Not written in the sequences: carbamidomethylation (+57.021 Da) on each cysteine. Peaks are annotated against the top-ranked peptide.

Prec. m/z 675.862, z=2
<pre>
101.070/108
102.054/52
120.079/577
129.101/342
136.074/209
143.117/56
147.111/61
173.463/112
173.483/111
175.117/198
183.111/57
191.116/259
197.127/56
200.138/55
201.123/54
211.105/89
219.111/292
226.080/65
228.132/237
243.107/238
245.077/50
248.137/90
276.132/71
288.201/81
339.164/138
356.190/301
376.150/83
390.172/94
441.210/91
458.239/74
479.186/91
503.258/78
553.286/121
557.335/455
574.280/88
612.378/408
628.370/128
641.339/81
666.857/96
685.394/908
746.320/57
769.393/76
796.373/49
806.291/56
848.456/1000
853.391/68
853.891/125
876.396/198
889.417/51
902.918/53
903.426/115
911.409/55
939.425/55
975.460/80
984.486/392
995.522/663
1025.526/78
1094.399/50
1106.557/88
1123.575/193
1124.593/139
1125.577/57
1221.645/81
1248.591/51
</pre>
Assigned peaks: {"101.070": "immonium Q", "120.079": "immonium F", "136.074": "immonium Y", "175.117": "y1", "200.138": "a2", "211.105": "b2-NH3", "228.132": "b2", "243.107": "int NQ", "248.137": "int QF-CO", "276.132": "int QF", "288.201": "y2", "339.164": "b3-NH3", "356.190": "b3", "390.172": "int NQF", "503.258": "b4", "553.286": "y10-H2O^2", "557.335": "y5", "628.370": "y6", "666.857": "p-H2O^2", "685.394": "y7", "848.456": "y8", "995.522": "y9", "1106.557": "y10-NH3", "1123.575": "y10"}
Ranked matches:
  INQFYGAPTAIR (prob. 99%)
Explained intensity: 59%
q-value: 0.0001
Observed mass: 1349.709 Da

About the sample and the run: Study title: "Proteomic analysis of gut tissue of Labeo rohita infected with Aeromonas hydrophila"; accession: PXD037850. Organism(s): Labeo rohita. Experimental condition: material: intestine tissue; treatment: vehicle (PBS injection); time: 48 hours post infection. The protease used was trypsin. The instrument in this experiment was Orbitrap Fusion; ions were fragmented by HCD.